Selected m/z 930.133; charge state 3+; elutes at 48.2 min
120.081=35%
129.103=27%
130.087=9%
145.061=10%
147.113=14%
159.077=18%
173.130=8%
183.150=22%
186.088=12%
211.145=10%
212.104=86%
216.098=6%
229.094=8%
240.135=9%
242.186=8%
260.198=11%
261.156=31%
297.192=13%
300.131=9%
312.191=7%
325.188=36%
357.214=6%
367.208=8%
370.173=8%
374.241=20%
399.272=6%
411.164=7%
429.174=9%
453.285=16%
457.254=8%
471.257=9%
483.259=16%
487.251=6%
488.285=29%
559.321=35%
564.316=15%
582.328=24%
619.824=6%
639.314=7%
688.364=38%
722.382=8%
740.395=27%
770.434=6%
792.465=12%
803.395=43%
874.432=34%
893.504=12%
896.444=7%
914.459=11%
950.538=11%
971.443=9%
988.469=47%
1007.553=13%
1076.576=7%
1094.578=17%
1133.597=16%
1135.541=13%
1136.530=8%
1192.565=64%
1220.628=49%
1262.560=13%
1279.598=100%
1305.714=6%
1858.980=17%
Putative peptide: SAPNIKEPITGGSGSISGFNADEANNLK
Est. probability: 0.99
Molecular formula: C118H190N34O44; Monoisotopic mass: 2787.3675 Da; Matched intensity: 75%; Bonds covered: 17 of 27; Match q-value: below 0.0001; Protein match: Protein translocase subunit SecD (secD, A0A0B7H0V4); Residues: 356-383; Observed mass: 2787.377 Da
Assigned peaks:
| m/z | ion |
|---|---|
| 120.081 | imm. F |
| 129.103 | y1-H2O |
| 130.087 | y1-NH3 |
| 145.061 | internal GS |
| 147.113 | y1 |
| 159.077 | b2 |
| 183.150 | internal PI-CO |
| 186.088 | internal NA |
| 211.145 | internal PI |
| 212.104 | internal PN |
| 216.098 | internal TGG |
| 229.094 | internal NN |
| 242.186 | y2-H2O |
| 260.198 | y2 |
| 300.131 | internal ANN |
| 312.191 | internal PIT |
| 325.188 | internal PNI |
| 357.214 | y3-NH3 |
| 370.173 | b4 |
| 374.241 | y3 |
| 429.174 | internal EANN |
| 453.285 | internal PNIK |
| 471.257 | y4-NH3 |
| 483.259 | b5 |
| 488.285 | y4 |
| 559.321 | y5 |
| 582.328 | internal PNIKE |
| 688.364 | y6 |
| 722.382 | b7-H2O |
| 740.395 | b7 |
| 803.395 | y7 |
| 874.432 | y8 |
| 950.538 | b9 |
| 971.443 | y9-NH3 |
| 988.469 | y9 |
| 1135.541 | y10 |
| 1192.565 | y11 |
| 1262.560 | y12-NH3 |
| 1279.598 | y12 |

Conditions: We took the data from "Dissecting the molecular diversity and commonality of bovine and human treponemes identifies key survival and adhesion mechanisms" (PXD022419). Comparative genomics of bovine digital dermatitis treponemes, human treponemes and a bovine gastrointestinal treponeme, supported by shotgun proteomics of the sequenced strains grown in routine culture. Proteomes were used to confirm expression of genes unique to bovine strains, such as the phosphate utilisation cluster and the mannuronic acid sugar pathway. Conditions of this sample: material: cell pellet. The digestion used trypsin. The peptides were measured on Q Exactive.